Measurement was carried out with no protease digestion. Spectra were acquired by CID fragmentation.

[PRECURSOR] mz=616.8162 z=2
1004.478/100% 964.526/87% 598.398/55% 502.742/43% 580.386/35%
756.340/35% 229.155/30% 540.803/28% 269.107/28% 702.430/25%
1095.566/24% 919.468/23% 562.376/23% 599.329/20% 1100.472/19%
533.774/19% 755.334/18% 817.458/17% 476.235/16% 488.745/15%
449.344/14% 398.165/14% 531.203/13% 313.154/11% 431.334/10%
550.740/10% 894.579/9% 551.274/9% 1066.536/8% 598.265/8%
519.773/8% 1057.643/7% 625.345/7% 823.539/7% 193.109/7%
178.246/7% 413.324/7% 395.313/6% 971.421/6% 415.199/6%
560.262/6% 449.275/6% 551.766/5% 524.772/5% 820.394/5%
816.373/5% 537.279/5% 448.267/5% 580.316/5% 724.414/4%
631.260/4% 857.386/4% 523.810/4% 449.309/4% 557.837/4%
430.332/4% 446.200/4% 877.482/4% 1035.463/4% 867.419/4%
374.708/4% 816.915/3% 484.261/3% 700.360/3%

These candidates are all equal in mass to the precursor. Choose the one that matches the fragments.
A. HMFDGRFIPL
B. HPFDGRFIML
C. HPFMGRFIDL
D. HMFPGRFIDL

Answer: A
b and y ions that find a matching peak: 11 for A, 2 for B, 2 for C and 5 for D.

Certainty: 99%
Ions assigned: 229.155 (y2), 702.430 (y6), 817.458 (y7), 964.526 (y8), 1095.566 (y9), 269.107 (b2), 531.203 (b4), 446.200 (b7^2+), 1004.478 (b8), 502.742 (b8^2+), 551.274 (b9^2+), 398.165 (b3-18)
Probably mixed in: WLDPNETNEI, charge 2, m/z 615.78; its peaks: 415.199 (b3), 476.235 (y4), 755.334 (b6), 816.373 (y7)